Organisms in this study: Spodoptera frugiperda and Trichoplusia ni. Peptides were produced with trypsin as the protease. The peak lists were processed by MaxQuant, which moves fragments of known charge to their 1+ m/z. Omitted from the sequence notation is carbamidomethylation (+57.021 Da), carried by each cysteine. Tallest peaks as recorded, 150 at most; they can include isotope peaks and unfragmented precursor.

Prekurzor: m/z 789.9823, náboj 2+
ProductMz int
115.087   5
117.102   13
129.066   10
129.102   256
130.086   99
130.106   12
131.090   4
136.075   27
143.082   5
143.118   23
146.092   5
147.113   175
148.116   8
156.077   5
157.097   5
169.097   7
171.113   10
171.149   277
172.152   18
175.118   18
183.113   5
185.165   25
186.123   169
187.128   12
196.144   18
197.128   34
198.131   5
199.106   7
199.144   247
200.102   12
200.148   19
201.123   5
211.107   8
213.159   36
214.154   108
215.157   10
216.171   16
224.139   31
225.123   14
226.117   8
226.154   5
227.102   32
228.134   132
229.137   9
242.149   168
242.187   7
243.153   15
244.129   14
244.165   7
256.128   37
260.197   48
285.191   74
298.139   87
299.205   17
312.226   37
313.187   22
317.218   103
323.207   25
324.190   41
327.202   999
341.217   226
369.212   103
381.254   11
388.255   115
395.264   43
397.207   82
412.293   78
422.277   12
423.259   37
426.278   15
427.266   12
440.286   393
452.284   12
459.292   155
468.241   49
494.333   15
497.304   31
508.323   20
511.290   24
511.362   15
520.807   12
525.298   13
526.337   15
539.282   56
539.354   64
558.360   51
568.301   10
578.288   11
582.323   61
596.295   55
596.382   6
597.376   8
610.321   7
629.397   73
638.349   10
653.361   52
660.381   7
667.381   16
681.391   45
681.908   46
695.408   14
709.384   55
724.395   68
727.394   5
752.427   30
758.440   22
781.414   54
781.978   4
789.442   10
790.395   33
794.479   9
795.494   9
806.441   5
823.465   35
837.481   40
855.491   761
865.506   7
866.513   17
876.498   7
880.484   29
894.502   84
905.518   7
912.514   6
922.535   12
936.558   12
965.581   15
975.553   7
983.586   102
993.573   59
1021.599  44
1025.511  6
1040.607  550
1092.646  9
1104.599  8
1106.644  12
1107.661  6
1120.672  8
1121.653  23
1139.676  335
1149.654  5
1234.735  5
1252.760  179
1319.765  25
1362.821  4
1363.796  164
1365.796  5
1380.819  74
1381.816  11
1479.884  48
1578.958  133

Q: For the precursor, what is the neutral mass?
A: The neutral mass is 1577.950 Da, from (m/z − 1.00728) × 2.

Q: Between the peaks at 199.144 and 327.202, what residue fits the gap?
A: Gap: 128.058 | Match: glutamine (Q) | Residue mass: 128.059

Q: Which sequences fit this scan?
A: VVQLVGKPEAVAAGIK
Estimated confidence: very high

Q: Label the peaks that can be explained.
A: int(AA-CO) (115.087), int(AG) (129.066), y1-H2O (129.102), y1-NH3 (130.086), y1-H2O isotope (130.106), y1-NH3 isotope (131.090), int(AA) (143.082), int(AV-CO) (143.118), y1 (147.113), y1 isotope (148.116), int(VG) (157.097), int(AV) (171.113), a2 (171.149), a2 isotope (172.152), int(LV-CO) (185.165), int(GK) (186.123), int(GK) isotope (187.128), int(PE-CO) (199.106), b2 (199.144), int(AAG) (200.102), b2 isotope (200.148), int(LV) (213.159), int(QL-CO) (214.154), int(QL-CO) isotope (215.157), int(KP) (226.154), int(PE) (227.102), int(VQ) (228.134), int(VQ) isotope (229.137), int(QL) (242.149), y2-H2O (242.187), int(QL) isotope (243.153), y2 (260.197), int(VGK) (285.191), int(PEA) (298.139), a3 (299.205), int(AVAA) (313.187), y3 (317.218), b3 (327.202), int(VQL) (341.217), y4 (388.255), int(PEAV) (397.207), a4 (412.293), b4-H2O (422.277), b4-NH3 (423.259), b4 (440.286), y5 (459.292), int(PEAVA) (468.241), a5 (511.362), y11 2+ (520.807), int(PEAVAA) (539.282), b5 (539.354), y6 (558.360), y7 (629.397), b14 2+ (660.381), y14-H2O 2+ (681.908), y8 (758.440), y9-H2O (837.481), y9 (855.491), y10-H2O (965.581), y10 (983.586), b10 (1021.599), y11 (1040.607), b11 (1120.672), y12 (1139.676), y13 (1252.760), b14 (1319.765), y14-NH3 (1363.796), y14 (1380.819), y14 isotope (1381.816), y15 (1479.884), p (1578.958)

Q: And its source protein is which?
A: SFRICE_001523 (SFRICE_001523, A0A2H1VGH6, Spodoptera frugiperda), residues 190 to 205 (not unique: other genes encoding it, 1).